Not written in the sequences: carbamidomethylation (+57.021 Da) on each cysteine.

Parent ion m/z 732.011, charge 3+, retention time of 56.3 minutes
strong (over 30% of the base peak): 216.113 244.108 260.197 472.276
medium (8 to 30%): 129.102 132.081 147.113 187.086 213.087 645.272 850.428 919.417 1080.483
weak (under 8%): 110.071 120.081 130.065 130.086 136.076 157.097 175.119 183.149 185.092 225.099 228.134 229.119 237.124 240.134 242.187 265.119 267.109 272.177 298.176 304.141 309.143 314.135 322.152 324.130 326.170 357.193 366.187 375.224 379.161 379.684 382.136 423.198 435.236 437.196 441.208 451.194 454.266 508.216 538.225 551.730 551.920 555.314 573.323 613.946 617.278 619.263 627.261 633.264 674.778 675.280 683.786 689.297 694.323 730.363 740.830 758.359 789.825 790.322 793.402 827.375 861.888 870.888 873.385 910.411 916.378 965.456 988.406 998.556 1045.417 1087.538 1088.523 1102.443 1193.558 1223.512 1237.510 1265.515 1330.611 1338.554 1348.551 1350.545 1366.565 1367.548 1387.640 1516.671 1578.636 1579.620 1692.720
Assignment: GWLPSHEGHLDDGGYTPDLK 0.99
Mods: none
Elemental formula: C98H140N26O32
Calculated monoisotopic mass: 2193.0127 Da
Bonds covered: 17 of 19
Order not shown by the fragments: G1-W2, G14-Y15
Ion assignments: 110.07 (immonium H); 129.10 (y1-H2O); 130.09 (y1-NH3); 136.08 (immonium Y); 147.11 (y1); 157.10 (PS-CO internal); 185.09 (PS internal); 213.09 (PD internal); 216.11 (a2); 225.10 (SH internal); 229.12 (LD internal); 237.12 (YT-CO internal); 242.19 (y2-H2O); 244.11 (b2); 260.20 (y2); 265.12 (YT internal); 267.11 (HE internal); 298.18 (LPS internal); 304.14 (PSH-H2O internal); 314.14 (TPD internal); 322.15 (PSH internal); 324.13 (HEG internal); 326.17 (PDL internal); 357.19 (b3); 375.22 (y3); 379.16 (GGYT internal); 423.20 (GHLD internal); 435.24 (LPSH internal); 451.19 (PSHE internal); 454.27 (y4-H2O); 472.28 (y4); 508.22 (PSHEG internal); 555.31 (y5-H2O); 573.32 (y5); 645.27 (PSHEGH internal); 694.32 (y13²⁺); 793.40 (y7); 827.38 (y15²⁺); 850.43 (y8); 861.89 (b16²⁺); 870.89 (y16²⁺); 910.41 (b17²⁺); 919.42 (y17²⁺); 965.46 (y9); 1080.48 (y10); 1193.56 (y11); 1330.61 (y12); 1387.64 (y13); 1516.67 (y14)

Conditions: Taxonomy: Homo sapiens. The sample: clinical group: histologically normal; time: adult; material: testis; extract: basic reversed-phase peptide fractionation; method: basic reversed-phase fractionation, LTQ Orbitrap Elite; fraction: 08. The proteins had been digested by trypsin. Fragmentation used: HCD.